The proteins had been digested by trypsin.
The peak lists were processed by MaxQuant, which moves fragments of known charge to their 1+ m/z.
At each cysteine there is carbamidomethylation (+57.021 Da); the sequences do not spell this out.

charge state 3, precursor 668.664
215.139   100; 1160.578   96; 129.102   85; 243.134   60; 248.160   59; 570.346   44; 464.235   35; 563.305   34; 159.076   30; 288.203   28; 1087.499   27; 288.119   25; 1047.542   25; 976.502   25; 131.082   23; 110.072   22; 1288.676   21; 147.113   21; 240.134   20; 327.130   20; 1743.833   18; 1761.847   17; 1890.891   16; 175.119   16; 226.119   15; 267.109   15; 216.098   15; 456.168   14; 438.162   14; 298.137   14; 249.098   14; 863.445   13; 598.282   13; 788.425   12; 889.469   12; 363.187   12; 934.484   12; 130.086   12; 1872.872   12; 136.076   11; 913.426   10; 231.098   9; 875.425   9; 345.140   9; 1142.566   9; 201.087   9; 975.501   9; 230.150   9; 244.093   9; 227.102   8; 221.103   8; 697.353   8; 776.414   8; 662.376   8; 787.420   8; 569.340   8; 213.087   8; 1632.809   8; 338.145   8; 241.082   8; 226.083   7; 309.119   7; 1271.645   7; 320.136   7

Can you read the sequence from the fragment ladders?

In neutral form, the 3+ precursor at m/z 668.664 has a mass of 2002.970 Da.

y ladder (C-terminus first), start = water + proton (19.018):
y1 147.113: +128.095 = K
y2 248.160: +101.047 = T
y3 363.187: +115.027 = D
y4 464.235: +101.048 = T
y5 563.305: +99.070 = V
y6 662.376: +99.071 = V
y7 776.414: +114.038 = N
y8 863.445: +87.031 = S
y9 934.484: +71.039 = A
y11 1160.578: +226.094 = maybe E + P; order not shown
y12 1288.676: +128.098 = K
y(n) 1632.809: +344.133 = residues not identified by this step
y(n) 1761.847: +129.038 = E
y(n) 1890.891: +129.044 = E
Mass difference, last y ion to MH+: 113.09 = L/I

These singly charged ions give only part of the sequence: LEE{344.133}K{226.094}ASNVVTDTK. Leu and Ile weigh the same, so both are written L.

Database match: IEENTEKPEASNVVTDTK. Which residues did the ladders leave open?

- NTE: calculated 344.133, observed 344.133
- PE: calculated 226.095, observed 226.094
Peptide mass: 2002.969 Da (calculated).

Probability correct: 0.99
Fragment assignments: y1-H2O = 129.10, y1-NH3 = 130.09, internal-AS-CO = 131.08, y1 = 147.11, internal-AS = 159.08, internal-EA = 201.09, internal-TE-H2O = 213.09, a2 = 215.14, internal-NT = 216.10, internal-EN-H2O = 226.08, internal-PE = 227.10, y2-H2O = 230.15, internal-TE = 231.10, b2 = 243.13, internal-EN = 244.09, y2 = 248.16, internal-EAS = 288.12, internal-ENT-H2O = 327.13, internal-ENT = 345.14, y3 = 363.19, y4 = 464.24, y5 = 563.31, internal-PEASNV = 598.28, y6 = 662.38, y7 = 776.41, y8 = 863.45, y9 = 934.48, y11-H2O = 1142.57, y11 = 1160.58, y12-NH3 = 1271.65, y12 = 1288.68, y15 = 1632.81, y16-H2O = 1743.83, y16 = 1761.85, y17-H2O = 1872.87, y17 = 1890.89